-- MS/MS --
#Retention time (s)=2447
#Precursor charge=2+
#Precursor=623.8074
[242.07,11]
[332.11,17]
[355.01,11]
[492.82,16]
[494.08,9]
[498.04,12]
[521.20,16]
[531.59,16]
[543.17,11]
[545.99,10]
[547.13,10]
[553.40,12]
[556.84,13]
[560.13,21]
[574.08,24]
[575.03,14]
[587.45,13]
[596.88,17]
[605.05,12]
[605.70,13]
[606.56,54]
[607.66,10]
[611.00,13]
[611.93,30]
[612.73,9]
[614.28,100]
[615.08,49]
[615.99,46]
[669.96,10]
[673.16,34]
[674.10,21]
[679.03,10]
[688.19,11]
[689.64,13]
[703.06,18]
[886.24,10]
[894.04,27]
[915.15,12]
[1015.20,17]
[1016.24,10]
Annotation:
- y3 +ANK, 332.11
- y5 +DI, 560.13
- y6 +L, 673.16
- y8 +NV, 886.24
- y9 +E, 1015.20
- b5, 574.08
- b8 +LDI, 915.15
- y5-NH3, 543.17
- y9 13C, 1016.24
Call: AC(cam)ENVLDIANK
Confidence in the match: high
Mods: carbamidomethylation on C2
Precursor mass error: -1.7 ppm
Bond coverage: 5 of 10
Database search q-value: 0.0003
Precursor neutral mass: 1245.600 Da

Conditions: The proteins were cleaved with trypsin. Acquired with CID fragmentation. Low-resolution MS/MS; allow 0.5 m/z on fragment masses.